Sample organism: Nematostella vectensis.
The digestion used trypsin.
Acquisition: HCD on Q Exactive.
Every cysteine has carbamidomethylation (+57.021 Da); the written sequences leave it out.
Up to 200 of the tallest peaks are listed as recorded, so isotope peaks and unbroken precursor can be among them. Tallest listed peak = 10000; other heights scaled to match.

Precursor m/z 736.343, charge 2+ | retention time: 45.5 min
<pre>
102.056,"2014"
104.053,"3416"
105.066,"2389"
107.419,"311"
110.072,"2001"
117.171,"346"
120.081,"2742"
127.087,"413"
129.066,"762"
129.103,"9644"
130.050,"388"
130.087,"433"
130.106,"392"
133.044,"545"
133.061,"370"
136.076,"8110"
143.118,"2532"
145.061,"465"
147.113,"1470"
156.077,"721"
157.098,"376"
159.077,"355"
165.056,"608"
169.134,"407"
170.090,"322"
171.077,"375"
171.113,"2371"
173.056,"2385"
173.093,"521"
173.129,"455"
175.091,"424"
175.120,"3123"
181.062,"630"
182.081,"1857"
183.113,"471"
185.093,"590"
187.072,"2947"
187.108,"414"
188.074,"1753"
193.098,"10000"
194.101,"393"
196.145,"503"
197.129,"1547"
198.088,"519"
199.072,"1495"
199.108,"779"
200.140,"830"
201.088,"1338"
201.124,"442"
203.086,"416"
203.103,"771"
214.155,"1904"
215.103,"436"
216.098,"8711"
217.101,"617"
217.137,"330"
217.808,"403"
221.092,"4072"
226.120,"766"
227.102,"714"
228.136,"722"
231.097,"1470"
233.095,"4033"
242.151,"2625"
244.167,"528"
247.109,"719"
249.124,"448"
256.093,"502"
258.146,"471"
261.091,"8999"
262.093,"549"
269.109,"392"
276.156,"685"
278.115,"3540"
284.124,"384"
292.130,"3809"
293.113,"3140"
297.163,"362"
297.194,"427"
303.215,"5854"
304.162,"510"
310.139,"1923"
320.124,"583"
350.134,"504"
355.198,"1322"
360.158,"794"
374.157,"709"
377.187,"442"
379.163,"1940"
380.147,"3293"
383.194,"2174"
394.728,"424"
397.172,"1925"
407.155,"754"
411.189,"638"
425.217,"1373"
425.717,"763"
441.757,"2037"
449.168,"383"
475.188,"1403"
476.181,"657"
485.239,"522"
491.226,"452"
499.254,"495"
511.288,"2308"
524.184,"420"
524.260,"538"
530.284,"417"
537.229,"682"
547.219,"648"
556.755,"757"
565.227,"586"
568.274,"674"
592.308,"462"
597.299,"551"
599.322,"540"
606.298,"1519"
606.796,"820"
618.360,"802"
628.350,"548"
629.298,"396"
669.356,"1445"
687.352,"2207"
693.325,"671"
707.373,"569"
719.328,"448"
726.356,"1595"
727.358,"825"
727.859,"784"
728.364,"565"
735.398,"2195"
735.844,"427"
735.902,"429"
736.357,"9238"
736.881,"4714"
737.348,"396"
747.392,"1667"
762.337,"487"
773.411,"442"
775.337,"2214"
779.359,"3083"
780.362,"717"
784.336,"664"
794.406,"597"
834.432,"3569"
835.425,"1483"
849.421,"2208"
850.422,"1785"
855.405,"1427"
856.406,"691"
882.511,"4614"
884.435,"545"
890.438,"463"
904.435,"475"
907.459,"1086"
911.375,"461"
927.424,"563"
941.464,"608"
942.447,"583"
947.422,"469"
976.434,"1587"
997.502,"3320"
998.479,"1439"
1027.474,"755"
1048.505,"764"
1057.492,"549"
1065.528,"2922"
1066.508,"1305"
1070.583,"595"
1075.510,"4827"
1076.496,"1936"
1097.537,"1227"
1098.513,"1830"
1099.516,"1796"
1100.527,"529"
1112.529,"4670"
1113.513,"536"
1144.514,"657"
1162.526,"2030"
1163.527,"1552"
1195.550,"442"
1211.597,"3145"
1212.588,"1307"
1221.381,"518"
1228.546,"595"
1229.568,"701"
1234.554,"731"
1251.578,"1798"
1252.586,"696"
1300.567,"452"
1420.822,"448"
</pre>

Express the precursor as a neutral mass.
The neutral mass is 1470.671 Da, from (m/z − 1.00728) × 2.

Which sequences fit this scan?
MEVDYSETVDKR
Chance of being right: 99%

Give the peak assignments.
y1	175.120
y2	303.215
y5	618.360
y6	747.392
y7	834.432
y8	997.502
y8++	499.254
y9	1112.529
y10	1211.597
y10++	606.298
b2	261.091
b3	360.158
b4	475.188
y10-H2O++	597.299
a2	233.095
int. YSE	380.147
imm(E)	102.056
imm(M)	104.053
imm(Y)	136.076
b2 M+1	262.093
y10++ M+1	606.796

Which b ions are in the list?
b2, b3 and b4.